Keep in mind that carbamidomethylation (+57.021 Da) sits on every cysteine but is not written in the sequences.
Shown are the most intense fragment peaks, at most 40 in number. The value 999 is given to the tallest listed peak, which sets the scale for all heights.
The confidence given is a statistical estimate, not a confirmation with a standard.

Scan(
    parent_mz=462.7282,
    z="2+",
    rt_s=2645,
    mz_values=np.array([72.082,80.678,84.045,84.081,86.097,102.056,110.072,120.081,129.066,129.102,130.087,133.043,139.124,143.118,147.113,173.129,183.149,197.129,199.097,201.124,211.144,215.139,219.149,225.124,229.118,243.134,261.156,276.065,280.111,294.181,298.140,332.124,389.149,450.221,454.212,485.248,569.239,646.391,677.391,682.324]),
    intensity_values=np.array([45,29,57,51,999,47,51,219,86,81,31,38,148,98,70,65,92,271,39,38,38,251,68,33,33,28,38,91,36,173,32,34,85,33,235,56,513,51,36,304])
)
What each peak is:
ion	m/z
y1	147.113
y2	294.181
y3	454.212
y4	569.239
y5	682.324
b2	243.134
y1-H2O	129.102
y1-NH3	130.087
b2-H2O	225.124
a1	102.056
a2	215.139
internal ID-CO	201.124
internal ID	229.118
internal DC	276.065
internal IDC	389.149
imm. E-H2O	84.045
imm. K-NH3	84.081
imm. L/I	86.097
imm. F	120.081
imm. C(cam)	133.043
Leading candidate: EIIDCFK
Reliability: 0.99
Mods: only the fixed ones
Formula: C41H65N9O13S
Bonds covered: 5 of 6
Measured neutral mass: 923.442 Da
Order not shown by the fragments: E1-I2

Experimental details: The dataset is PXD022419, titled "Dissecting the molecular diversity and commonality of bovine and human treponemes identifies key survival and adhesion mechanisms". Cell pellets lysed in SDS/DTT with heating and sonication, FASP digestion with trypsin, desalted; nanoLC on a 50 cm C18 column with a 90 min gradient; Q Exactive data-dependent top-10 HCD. Experimental condition: organism: Treponema phagedenis; material: cell pellet. The protease here was trypsin. The peptides were measured on Q Exactive.